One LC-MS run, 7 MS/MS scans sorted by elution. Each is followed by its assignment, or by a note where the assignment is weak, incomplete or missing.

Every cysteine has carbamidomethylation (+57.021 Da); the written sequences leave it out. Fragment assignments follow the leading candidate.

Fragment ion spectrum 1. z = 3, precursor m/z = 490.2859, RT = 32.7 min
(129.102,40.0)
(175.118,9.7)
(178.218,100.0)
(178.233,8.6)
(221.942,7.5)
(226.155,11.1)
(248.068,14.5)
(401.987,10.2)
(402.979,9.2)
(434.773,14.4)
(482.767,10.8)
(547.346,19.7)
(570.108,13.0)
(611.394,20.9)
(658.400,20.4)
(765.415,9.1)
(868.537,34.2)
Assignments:
- 175.118: y1 +R
- 658.400: y5
- 868.537: y7 +PI
- 434.773: y7^2+
- 547.346: y9^2+ +PK
- 611.394: y10^2+ +K
- 248.068: b2 +SC
Leading candidate: SCKPKPIGK(+114.04)LAR, probability 90%
Calculated mass: 1467.8344 Da

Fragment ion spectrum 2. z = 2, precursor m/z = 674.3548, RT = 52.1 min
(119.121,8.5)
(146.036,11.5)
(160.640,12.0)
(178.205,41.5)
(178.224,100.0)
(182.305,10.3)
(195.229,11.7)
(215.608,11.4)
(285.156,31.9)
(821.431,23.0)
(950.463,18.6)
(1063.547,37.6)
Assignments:
- 821.431: y6
- 950.463: y7 +E
- 1063.547: y8 +L
- 285.156: b3 +NAV
Leading candidate: NAVLEADFAK(+114.04)R, probability 90%
Calculated mass: 1346.6943 Da

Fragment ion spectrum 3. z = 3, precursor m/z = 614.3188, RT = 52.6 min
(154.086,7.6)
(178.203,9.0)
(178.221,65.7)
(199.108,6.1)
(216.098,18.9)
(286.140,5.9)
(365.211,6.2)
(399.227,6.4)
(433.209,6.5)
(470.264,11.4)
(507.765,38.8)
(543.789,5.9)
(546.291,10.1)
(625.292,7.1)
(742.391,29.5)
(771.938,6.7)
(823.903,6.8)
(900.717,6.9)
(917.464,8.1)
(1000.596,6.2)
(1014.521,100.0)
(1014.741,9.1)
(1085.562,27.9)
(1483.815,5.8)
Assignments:
- 433.209: y3 +REE
- 546.291: y4 +L
- 917.464: y6 +EK(+114.04)
- 1014.521: y7 +P
- 507.765: y7^2+
- 1085.562: y8 +A
- 742.391: y12^2+
- 625.292: b7-H2O
- 199.108: internal PT
- 216.098: internal SQ
- 286.140: internal PTS
- 399.227: internal PTSL
- 470.264: internal PTSLA
Leading candidate: AASQPTSLAPEK(+114.04)LREE, probability 90%
Calculated mass: 1839.9327 Da

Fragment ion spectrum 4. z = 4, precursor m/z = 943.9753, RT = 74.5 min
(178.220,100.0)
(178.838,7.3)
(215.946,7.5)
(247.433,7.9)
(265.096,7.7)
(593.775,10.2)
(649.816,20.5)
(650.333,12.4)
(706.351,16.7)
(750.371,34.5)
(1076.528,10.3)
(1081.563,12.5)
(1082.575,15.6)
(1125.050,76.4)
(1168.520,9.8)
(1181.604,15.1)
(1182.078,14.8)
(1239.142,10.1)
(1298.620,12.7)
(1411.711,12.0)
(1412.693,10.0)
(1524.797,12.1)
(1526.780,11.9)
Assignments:
- 1081.563: y10
- 1076.528: y20^2+
- 1125.050: y21^2+ +P
- 750.371: y21^3+
- 1181.604: y22^2+ +I
- 1298.620: b11
- 649.816: b11^2+
- 1411.711: b12 +I
- 706.351: b12^2+
- 1524.797: b13 +I
- 1168.520: b10-NH3
- 1082.575: y10 isotope
Leading candidate: K(+114.04)DEPKSGEEALIIPPDAVAVDCKDPDDVVPVGQR, probability 35% or KDEPK(+114.04)SGEEALIIPPDAVAVDCKDPDDVVPVGQR, probability 25% or another sequence or form, probability 40%

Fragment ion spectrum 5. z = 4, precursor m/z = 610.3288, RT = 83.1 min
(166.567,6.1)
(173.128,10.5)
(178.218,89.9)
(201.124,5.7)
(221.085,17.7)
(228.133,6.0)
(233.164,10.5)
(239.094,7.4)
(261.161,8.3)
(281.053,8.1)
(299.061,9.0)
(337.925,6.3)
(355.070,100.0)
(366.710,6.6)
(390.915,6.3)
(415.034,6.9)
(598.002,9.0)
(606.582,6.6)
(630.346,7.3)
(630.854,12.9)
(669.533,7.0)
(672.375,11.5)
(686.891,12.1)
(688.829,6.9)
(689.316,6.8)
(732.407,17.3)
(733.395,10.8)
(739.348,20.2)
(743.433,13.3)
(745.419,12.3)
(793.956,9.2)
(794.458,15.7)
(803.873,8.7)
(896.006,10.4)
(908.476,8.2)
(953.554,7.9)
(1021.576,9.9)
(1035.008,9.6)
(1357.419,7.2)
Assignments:
- 732.407: y6
- 366.710: y6^2+
- 630.346: y10^2+
- 686.891: y11^2+ +I
- 743.433: y12^2+ +L
- 793.956: y13^2+ +T
- 896.006: y15^2+ +GF
- 794.458: y13^2+ isotope
Leading candidate: QDYQLGFTLIWKNVPKTQMK, probability 90%
Calculated mass: 2437.2828 Da

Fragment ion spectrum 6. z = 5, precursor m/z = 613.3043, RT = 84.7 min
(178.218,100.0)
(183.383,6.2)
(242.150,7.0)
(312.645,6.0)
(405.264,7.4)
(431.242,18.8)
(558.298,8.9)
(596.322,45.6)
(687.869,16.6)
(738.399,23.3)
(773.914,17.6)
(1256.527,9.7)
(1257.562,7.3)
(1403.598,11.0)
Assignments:
- 687.869: y11^2+
- 738.399: y12^2+ +T
- 773.914: y13^2+ +A
- 242.150: b2 +LQ
- 1256.527: b10
- 1403.598: b11 +F
Leading candidate: LQEGYDHSYYFIATFITDHIRHHAK, probability 90%
Calculated mass: 3061.4835 Da

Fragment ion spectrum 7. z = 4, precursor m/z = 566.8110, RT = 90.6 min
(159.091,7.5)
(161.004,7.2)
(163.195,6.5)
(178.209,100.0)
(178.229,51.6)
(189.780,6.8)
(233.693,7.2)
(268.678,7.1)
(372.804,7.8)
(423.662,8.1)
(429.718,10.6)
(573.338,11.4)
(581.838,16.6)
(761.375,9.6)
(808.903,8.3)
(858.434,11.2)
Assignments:
- 761.375: y7
- 858.434: y8 +P
- 429.718: y8^2+
- 581.838: b9^2+
- 159.091: Imm-W
Leading candidate: LHLRLEWLTLMPNASNLDK, probability 60% or another sequence or form, probability 40%

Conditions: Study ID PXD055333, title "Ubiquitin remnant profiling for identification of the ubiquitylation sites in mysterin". The analysed material came from Homo sapiens. Conditions of this sample: strain: HEK293T; material: cells; genotype: mysterin RING finger and RZ finger mutant (H4014N/H4509A) overexpression; extract: K-ε-GG ubiquitin remnant peptide enrichment. The peptides result from digestion with trypsin. Precursors were fragmented using HCD; instrument: Orbitrap Fusion Lumos.